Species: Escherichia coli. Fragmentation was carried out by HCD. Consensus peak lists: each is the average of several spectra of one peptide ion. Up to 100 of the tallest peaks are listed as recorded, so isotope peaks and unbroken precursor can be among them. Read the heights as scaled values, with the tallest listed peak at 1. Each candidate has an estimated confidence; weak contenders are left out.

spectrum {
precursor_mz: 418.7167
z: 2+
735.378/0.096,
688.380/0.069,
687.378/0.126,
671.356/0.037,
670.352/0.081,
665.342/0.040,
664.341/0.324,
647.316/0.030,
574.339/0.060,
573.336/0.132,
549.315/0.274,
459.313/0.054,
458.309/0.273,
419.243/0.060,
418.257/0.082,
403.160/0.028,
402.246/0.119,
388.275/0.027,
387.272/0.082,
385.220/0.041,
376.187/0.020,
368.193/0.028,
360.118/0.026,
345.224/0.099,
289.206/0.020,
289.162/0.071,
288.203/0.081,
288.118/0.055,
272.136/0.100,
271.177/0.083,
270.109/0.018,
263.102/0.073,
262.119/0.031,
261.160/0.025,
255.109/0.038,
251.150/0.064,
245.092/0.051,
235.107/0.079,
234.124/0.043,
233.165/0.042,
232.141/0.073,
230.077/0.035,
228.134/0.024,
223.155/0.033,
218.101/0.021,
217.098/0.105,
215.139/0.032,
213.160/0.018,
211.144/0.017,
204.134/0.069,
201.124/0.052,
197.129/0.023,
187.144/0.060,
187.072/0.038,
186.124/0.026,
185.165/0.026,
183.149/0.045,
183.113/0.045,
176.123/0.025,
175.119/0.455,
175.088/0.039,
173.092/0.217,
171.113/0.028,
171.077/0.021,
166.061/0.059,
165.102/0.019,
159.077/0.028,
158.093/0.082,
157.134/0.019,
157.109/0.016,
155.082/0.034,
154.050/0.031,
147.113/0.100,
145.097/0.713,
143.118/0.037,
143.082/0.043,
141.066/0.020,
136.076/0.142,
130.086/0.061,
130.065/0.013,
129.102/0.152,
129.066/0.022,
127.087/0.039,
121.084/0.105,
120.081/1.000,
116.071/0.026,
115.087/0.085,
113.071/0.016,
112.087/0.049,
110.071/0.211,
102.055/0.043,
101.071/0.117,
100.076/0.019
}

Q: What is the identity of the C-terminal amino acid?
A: Arginine, written R.

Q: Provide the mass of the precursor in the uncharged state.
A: From (m/z − 1.00728) × 2 we get 835.419 Da.

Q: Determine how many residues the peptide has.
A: Its length is 7 residues.

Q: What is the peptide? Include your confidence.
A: TADFLNR
Estimated probability: 0.99
Other possibilities: none close

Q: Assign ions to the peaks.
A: 120.081 Imm-F, 145.097 a2, 175.119 y1, 664.341 y5, 549.315 y4, 173.092 b2, 402.246 y3, 121.084 Imm-F 13C, 272.136 y2-NH3, 735.378 y6, 158.093 y1-NH3, 235.107 int(DF-CO), 263.102 int(DF), 289.162 y2, 288.118 b3, 112.087 Imm-R-NH3, 233.165 int(FL-CO), 385.220 y3-NH3, 665.342 y5 13C, 187.072 int(AD), 155.082 b2-H2O, 647.316 y5-NH3, 368.193 y6 2+, 159.077 int(AD-CO), 261.160 int(FL), 176.123 y1 13C, 228.134 int(LN), 376.187 int(DFL), 270.109 b3-H2O, 157.109 y1-H2O